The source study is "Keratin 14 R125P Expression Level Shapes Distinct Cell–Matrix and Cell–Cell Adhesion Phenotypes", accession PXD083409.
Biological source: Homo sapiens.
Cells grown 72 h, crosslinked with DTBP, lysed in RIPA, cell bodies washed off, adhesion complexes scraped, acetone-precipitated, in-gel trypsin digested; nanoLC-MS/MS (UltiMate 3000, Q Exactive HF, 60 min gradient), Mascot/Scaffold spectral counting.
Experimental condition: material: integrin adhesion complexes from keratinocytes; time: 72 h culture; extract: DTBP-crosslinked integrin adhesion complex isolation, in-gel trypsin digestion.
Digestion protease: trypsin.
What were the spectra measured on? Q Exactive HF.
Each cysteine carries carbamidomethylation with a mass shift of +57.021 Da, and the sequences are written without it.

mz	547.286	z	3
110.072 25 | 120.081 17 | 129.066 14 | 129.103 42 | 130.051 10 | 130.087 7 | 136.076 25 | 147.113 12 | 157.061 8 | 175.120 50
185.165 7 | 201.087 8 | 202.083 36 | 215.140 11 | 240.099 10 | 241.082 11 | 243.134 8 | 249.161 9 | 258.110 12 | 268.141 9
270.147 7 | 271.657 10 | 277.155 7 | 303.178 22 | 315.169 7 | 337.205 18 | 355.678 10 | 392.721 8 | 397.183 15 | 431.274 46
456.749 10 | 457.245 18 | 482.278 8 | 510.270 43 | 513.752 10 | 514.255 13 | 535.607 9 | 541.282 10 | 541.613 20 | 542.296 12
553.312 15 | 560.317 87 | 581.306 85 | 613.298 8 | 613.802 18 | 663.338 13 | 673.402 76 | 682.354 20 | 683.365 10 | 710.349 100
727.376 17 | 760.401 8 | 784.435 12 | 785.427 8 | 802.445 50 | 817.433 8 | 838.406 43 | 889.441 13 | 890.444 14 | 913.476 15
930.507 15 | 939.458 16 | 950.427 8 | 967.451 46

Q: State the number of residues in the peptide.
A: 13 residues long.

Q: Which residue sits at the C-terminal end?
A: Arginine, R.

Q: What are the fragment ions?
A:
y1 +R 175.12
y2 +Q 303.18
y3 +K 431.27
y4 +E 560.32
y5 +L 673.40
y5^2+ 337.21
y6 +E 802.45
y7 +Q 930.51
b2 +(pyro)-QR 268.14
b3 +E 397.18
b4 +L 510.27
b5 +A 581.31
b6 +E 710.35
b6^2+ 355.68
b7 +Q 838.41
b8 +E 967.45
y4-18^2+ 271.66
y6-18 784.44
y6-18^2+ 392.72
y7-17 913.48
y7-18^2+ 456.75
y7-17^2+ 457.25
b8-17 950.43
a5 553.31
a6 682.35
a8 939.46
precursor-18^3+ 541.28
precursor-17^3+ 541.61
internal-AE 201.09
internal-EL-28 215.14
internal-EQ-18 240.10
internal-EL 243.13
internal-EQ 258.11

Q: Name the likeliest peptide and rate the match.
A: (pyro)-QRELAEQELEKQR
P(correct): 0.99

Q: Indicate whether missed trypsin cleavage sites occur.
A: Cleavage did not occur after R2 and K11; the total is 2.

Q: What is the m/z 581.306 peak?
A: m/z 581.306 corresponds to b5, i.e. the first 5 residues (QRELA), charge 1+.

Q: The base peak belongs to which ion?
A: m/z 710.349 represents b6, namely the first 6 residues (QRELAE), charge 1+.